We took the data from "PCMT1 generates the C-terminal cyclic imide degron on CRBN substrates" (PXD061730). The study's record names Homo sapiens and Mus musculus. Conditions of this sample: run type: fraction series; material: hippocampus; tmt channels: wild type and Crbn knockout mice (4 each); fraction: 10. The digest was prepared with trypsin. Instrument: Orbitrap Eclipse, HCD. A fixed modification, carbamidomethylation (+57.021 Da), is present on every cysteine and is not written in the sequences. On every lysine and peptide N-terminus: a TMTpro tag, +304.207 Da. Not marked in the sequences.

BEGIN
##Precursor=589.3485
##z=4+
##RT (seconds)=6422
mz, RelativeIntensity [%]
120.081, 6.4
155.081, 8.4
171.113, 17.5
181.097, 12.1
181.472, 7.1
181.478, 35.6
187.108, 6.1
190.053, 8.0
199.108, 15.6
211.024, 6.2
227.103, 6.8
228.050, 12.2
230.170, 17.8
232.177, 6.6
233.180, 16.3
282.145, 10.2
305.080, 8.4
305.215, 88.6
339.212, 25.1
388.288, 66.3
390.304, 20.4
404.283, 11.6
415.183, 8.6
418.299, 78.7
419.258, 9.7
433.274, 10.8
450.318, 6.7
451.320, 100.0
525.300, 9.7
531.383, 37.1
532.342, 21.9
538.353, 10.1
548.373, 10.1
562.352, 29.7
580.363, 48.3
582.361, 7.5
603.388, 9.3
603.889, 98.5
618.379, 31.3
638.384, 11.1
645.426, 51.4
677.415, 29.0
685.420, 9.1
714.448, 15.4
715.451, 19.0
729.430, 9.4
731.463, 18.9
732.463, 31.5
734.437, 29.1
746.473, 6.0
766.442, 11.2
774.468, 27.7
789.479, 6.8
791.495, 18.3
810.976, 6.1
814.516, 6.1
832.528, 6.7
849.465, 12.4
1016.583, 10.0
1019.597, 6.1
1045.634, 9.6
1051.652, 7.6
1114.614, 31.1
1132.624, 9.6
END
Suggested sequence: ILNEKPTTDGPEK
Confidence: very high
Not ruled out: none
PTMs: only the fixed ones
Molecular formula: C86[13C]21H179N19[15N]6O32
Calculated monoisotopic mass: 2353.3675 Da
Precursor mass error: -1.1 ppm
Intensity explained: 59%
Bonds covered: 10 of 12
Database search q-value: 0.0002
Species: Mus musculus
Precursor neutral mass: 2353.365 Da
Order not fixed by the main ion series: P6-T8
Peaks accounted for: 155.08 is int GP; 171.11 is int PT-CO; 181.10 is int PT-H2O; 199.11 is int PT; 227.10 is int PE; 305.22 is intact tag; 339.21 is y3^2; 390.30 is a1; 415.18 is int PTTD; 418.30 is b1; 451.32 is y1; 531.38 is b2; 562.35 is y2-H2O; 580.36 is y2; 603.89 is b5^2; 645.43 is b3; 677.42 is y3; 732.46 is int KPTT; 734.44 is y4; 746.47 is a4; 774.47 is b4; 789.48 is int LNEK; 810.98 is b9^2; 849.47 is y5